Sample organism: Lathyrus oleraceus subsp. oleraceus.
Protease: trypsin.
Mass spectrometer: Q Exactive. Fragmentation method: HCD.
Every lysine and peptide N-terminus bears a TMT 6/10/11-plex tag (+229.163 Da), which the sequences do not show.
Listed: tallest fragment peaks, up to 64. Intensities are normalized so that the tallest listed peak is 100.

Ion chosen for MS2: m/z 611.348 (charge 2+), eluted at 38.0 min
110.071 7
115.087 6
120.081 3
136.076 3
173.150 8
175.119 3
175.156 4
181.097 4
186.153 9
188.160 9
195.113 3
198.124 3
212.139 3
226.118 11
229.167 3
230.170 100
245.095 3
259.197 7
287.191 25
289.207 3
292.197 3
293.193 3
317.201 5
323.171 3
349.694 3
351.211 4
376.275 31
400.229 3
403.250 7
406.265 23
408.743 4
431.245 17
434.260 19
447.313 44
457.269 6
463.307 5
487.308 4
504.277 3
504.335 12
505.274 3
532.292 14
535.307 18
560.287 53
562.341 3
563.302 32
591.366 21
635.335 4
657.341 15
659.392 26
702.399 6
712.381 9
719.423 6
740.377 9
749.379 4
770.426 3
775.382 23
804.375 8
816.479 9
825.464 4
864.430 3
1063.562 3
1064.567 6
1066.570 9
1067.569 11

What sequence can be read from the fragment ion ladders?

For the precursor at m/z 611.348 in charge state 2+, the neutral mass is 1220.681 Da.

y ladder, read from the C-terminal end, beginning with water plus a proton (19.018):
y1 376.275: +357.257 = K(+229.16)
y2 447.313: +71.038 = A
y3 562.341: +115.028 = D
y4 659.392: +97.051 = P
Remainder from the last y ion to MH+: 562.30 = a gap consistent with F + W, or M(+15.99) + W, after taking off the terminal +229.16

Reading the b ions from the N-terminus, with a proton (1.007) as the start:
b1 287.191: +286.184 = G with the terminal +229.16
b2 434.260: +147.069 = F
b3 563.302: +129.042 = E
b5 775.382: +212.080 = a gap consistent with D + P
The last b ion falls 428.30 short of MH+ minus water, which corresponds to a gap consistent with A + K(+229.16)

The matching sequence is GFEPDAK, which has a calculated mass of 1220.681 Da.

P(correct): 99%
Annotation: immonium F 120.08; intact tag 230.17; a1 259.20; b1 287.19; y1 376.28; a2 406.27; b2 434.26; y2 447.31; a3 535.31; y3 562.34; b3 563.30; y4 659.39; y5-H2O 770.43; b5 775.38